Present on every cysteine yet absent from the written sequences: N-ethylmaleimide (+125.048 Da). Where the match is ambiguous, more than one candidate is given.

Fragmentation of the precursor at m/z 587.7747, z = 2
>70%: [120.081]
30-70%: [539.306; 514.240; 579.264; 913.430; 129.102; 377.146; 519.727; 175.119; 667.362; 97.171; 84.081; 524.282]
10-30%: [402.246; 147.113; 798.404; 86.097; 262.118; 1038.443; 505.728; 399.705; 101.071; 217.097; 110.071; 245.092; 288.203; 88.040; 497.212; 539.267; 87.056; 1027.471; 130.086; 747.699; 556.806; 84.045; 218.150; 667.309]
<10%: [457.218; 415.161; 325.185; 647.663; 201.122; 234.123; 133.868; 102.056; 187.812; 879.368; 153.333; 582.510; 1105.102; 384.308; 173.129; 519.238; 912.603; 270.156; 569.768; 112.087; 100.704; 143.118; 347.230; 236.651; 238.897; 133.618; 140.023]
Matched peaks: 175.119 y1 +R, 288.203 y2 +L, 402.246 y3 +N, 539.306 y4 +H, 270.156 y4 2+, 667.362 y5 +Q, 798.404 y6 +M, 399.705 y6 2+, 913.430 y7 +D, 457.218 y7 2+, 1027.471 y8 +N, 514.240 y8 2+, 262.118 b2 +FN, 377.146 b3 +D, 505.728 y8-NH3 2+, 245.092 b2-NH3, 234.123 a2, 579.264 prec-NH3 2+, 84.045 Imm-Q-NH3, 86.097 Imm-L/I, 87.056 Imm-N, 88.040 Imm-D, 101.071 Imm-Q, 110.071 Imm-H, 112.087 Imm-R-NH3, 120.081 Imm-F
ID: FNDMQHNLR - 99%
Precursor error: -0.1 ppm; Share of listed intensity explained: 58%; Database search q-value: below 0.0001; Taxon: Drosophila melanogaster

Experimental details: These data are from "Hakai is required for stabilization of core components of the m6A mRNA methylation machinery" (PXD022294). Sample organism: Drosophila melanogaster. The sample: strain: S2R+; material: cells; genotype: control knockdown (lacZ dsRNA). Proteins were subjected to digestion with trypsin. Acquisition details: instrument Q Exactive Plus, fragmentation HCD.